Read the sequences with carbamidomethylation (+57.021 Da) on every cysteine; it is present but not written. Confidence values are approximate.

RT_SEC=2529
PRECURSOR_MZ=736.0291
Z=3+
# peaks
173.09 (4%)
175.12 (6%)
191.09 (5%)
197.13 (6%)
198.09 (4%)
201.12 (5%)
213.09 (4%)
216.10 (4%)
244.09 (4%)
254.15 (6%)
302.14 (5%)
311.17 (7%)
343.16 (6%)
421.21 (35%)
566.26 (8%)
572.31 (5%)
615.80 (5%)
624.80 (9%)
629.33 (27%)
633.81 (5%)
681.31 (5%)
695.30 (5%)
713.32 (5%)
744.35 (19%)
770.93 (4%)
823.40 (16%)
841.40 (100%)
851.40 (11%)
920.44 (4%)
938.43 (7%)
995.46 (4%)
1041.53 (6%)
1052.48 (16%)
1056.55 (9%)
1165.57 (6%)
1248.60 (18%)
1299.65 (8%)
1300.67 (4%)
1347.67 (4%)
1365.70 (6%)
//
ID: GSAVNHDGLSGGLTVPN[Deamidated]GPAQEK
Certainty: very high, 99%
Modifications: deamidation on N17
Elemental formula: C92H148N28O35
Theoretical neutral mass: 2205.0662 Da
Error: -0.3 ppm
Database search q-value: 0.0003
Protein match: Polyketide synthase (MXAN_4292, Q1D4F6)
Protein positions: 294-316
Species: Myxococcus xanthus
Measured neutral mass: 2205.065 Da
Assigned peaks:
197.13 internal VP
198.09 b3-H2O
201.12 internal LS
213.09 internal PN[Deamidated]
216.10 b3
421.21 y8++
566.26 b6
572.31 y5
624.80 b14-H2O++
629.33 y6
633.81 b14++
744.35 y7
823.40 y8-H2O
841.40 y8
851.40 b9
920.44 b10-H2O
938.43 b10
995.46 b11
1041.53 y10
1052.48 b12
1165.57 b13
1248.60 b14-H2O
1347.67 b15-H2O
1365.70 b15

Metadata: The sample material stems from Myxococcus xanthus DK 1622. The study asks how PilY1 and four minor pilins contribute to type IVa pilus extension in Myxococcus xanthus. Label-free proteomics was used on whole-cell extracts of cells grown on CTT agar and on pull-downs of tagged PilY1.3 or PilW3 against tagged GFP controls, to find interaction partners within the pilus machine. The sample: strain: DK1622 derivative. Enzymatic digestion was performed using trypsin. Instrument | Q Exactive.